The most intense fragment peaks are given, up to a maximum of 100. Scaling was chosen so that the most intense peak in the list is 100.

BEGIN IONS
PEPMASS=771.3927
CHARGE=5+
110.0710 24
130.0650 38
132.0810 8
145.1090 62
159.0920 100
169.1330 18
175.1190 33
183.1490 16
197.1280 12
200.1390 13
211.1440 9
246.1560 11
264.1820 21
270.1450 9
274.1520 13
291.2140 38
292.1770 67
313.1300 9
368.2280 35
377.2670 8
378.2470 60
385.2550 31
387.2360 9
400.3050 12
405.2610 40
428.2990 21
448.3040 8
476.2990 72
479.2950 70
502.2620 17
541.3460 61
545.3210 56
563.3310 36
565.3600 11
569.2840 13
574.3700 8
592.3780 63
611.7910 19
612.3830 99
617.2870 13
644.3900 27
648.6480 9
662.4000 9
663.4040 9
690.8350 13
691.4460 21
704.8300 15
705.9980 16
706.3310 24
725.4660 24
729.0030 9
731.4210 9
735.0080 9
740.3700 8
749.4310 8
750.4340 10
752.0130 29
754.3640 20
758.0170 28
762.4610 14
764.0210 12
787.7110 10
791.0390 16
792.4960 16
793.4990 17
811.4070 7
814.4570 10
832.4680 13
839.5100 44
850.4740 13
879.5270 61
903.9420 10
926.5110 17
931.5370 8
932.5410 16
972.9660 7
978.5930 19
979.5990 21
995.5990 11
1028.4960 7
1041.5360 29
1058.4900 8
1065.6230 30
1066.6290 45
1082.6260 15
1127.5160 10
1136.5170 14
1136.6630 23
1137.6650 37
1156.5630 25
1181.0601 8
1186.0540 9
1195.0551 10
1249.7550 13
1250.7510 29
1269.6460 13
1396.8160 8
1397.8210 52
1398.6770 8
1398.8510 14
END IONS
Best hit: [iTRAQ4plex]-LGIHSESC[Carbamidomethyl]HGWVLGEHGDSSVPVWSGVNIAGVPLR [very strong, 99%]
PTMs: an iTRAQ 4-plex tag on the N-terminus and carbamidomethylation on C8
Backbone bonds with an ion: 20 of 34
Taxon: Mus musculus
Neutral mass: 3851.927 Da
Marked peaks: [(110.0710, "imm. H"), (145.1090, "intact tag"), (159.0920, "imm. W"), (175.1190, "y1"), (368.2280, "y3-17"), (385.2550, "y3"), (400.3050, "a3"), (428.2990, "b3"), (541.3460, "y5"), (565.3600, "b4"), (611.7910, "b10^2"), (612.3830, "y6"), (648.6480, "b16^3"), (704.8300, "b11^2"), (705.9980, "b18^3"), (706.3310, "b18^3 iso1"), (725.4660, "y7"), (735.0080, "b19^3"), (754.3640, "b12^2"), (764.0210, "b20^3"), (839.5100, "y8"), (903.9420, "b15^2"), (995.5990, "y10"), (1028.4960, "b8"), (1058.4900, "b18^2"), (1082.6260, "y11"), (1136.5170, "b20-18^2"), (1186.0540, "b21-18^2"), (1195.0551, "b21^2")]

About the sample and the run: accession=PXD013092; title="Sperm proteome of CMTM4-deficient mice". The sample material stems from Mus musculus. Sample details: material: sperm; itraq mix: Cmtm4 knockout and wild type. Proteolysis was carried out with trypsin. Run on Q Exactive.